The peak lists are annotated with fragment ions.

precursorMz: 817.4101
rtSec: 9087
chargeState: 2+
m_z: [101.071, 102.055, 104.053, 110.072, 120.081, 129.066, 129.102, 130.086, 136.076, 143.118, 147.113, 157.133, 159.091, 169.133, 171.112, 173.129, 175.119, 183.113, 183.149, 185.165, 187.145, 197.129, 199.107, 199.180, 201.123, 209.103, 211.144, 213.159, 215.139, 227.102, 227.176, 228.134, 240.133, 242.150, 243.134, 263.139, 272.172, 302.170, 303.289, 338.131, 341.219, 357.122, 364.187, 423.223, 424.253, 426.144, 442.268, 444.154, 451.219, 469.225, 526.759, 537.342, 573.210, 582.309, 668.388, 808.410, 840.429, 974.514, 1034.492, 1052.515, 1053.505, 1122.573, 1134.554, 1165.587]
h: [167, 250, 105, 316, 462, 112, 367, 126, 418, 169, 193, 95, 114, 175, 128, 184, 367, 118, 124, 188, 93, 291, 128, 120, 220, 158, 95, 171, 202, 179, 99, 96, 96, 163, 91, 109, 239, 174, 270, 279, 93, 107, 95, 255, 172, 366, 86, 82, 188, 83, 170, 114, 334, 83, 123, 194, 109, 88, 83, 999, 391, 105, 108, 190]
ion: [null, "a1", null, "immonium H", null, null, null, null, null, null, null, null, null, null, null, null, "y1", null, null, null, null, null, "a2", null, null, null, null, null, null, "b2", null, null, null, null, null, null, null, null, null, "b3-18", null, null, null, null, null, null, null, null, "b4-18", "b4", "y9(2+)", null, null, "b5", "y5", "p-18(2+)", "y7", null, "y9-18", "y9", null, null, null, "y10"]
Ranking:
1. EPEILPDGDHDLKR, fair, 65%
2. none of these, speculative, 35%

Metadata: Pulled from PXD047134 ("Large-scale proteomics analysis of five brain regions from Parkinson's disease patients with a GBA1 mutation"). The sample comes from Homo sapiens. Sample details: material: brain tissue; clinical group: idiopathic Parkinson's disease. Cleaved with trypsin. Spectra were recorded on Q Exactive HF using HCD fragmentation.